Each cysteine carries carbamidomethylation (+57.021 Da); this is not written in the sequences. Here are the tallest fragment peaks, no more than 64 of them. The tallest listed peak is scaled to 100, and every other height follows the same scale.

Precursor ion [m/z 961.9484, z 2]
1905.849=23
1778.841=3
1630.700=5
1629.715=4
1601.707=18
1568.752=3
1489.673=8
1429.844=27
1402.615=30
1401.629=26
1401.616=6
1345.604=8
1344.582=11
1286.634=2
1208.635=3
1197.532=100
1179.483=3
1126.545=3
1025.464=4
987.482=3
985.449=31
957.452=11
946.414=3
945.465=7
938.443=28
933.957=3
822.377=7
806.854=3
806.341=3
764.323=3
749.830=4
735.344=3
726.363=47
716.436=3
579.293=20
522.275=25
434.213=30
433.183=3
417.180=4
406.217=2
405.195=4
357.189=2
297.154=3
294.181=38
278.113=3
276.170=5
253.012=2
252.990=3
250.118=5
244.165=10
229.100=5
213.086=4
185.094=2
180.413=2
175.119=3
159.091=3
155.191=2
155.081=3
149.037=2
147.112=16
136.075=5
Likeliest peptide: NYRPGFSYPDFGPMFK 99%
Mods: none
Elemental formula: C92H123N21O23S
Precursor error: +0.1 ppm
Bonds covered: 10 of 15
Neutral mass: 1921.882 Da
Fragment annotation:
147.112	y1 +K
294.181	y2 +F
522.275	y4 +PM
579.293	y5 +G
726.363	y6 +F
938.443	y8 +PD
1489.673	y13
278.113	b2 +NY
434.213	b3 +R
822.377	b7
985.449	b8 +Y
1197.532	b10 +PD
1344.582	b11 +F
1401.616	b12 +G
749.830	b13²⁺ +P
1629.715	b14 +M
276.170	y2-H2O
417.180	b3-NH3
806.854	b14-NH3²⁺
250.118	a2
406.217	a3
957.452	a8
1601.707	a14
155.081	PG internal
213.086	PD internal
229.100	PM internal
136.075	imm Y

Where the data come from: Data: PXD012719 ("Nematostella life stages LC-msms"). The sample derives from Nematostella vectensis. Proteolytic enzyme: trypsin. Mass spectrometer: Q Exactive. The peak lists were processed by MaxQuant, which moves fragments of known charge to their 1+ m/z.